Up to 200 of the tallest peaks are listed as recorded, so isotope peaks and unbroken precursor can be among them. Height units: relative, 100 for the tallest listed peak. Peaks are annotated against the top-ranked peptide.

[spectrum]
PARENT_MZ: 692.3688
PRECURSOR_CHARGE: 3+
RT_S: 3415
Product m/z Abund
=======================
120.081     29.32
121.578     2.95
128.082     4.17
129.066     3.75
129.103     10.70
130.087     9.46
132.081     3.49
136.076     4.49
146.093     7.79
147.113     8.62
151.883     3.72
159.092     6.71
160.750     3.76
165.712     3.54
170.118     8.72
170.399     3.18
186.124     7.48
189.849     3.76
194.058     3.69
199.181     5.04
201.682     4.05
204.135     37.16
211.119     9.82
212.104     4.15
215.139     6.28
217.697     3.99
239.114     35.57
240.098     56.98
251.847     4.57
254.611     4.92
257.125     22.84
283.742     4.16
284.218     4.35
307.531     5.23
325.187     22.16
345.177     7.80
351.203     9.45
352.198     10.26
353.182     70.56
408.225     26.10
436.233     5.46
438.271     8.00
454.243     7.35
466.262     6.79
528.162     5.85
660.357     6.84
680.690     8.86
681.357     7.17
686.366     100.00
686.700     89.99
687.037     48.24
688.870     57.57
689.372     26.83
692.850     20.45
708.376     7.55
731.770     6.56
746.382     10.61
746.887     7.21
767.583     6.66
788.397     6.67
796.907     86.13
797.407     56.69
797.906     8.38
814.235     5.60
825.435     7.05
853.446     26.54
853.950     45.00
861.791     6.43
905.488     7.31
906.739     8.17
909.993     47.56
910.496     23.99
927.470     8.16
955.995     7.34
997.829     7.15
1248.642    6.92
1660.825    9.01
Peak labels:
y1 147.113
y2 204.135
y3 351.203
y4 408.225
y7 708.376
y13++ 660.357
y14++ 688.870
y15++ 746.382
y16++ 796.907
y17++ 853.446
y18++ 909.993
b2 257.125
y1-H2O 129.103
y1-NH3 130.087
y2-H2O 186.124
y16-NH3++ 788.397
b2-H2O 239.114
b2-NH3 240.098
b3-H2O 352.198
b3-NH3 353.182
b4-NH3 466.262
b6-H2O 681.357
b16-H2O++ 825.435
b17-H2O++ 853.950
b19-H2O++ 955.995
p-H2O+++ 686.366
internal AG 129.066
internal IT 215.139
imm(F) 120.081
p-H2O+++ 13C 686.700
p-H2O+++ 13C2 687.037
y14++ 13C 689.372
y15++ 13C 746.887
y16++ 13C 797.407
y16++ 13C2 797.906
y18++ 13C 910.496
Assignment: QQLITDGVAGDRITAQGFGK
Est. probability: 0.99
Lower-ranked matches: none
Mods: none
Precursor error: +1.9 ppm
Share of listed intensity explained: 79%
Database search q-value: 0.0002
Organism: Candidatus Thiodictyon
Order taken from the database: V8-I13, T14-Q16

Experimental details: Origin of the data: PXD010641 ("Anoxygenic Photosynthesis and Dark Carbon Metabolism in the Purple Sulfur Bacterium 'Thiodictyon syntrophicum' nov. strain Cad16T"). Sample from Candidatus Thiodictyon syntrophicum str. Cad16. Sample conditions: strain: Cad16T; genome: GCA_002813775.1; material: cells from in situ dialysis bag culture; medium: autotrophic Pfennig's medium II; setting: Lake Cadagno chemocline, in situ. Cleavage enzyme: trypsin. The spectra come from Q Exactive, and fragmentation was by HCD.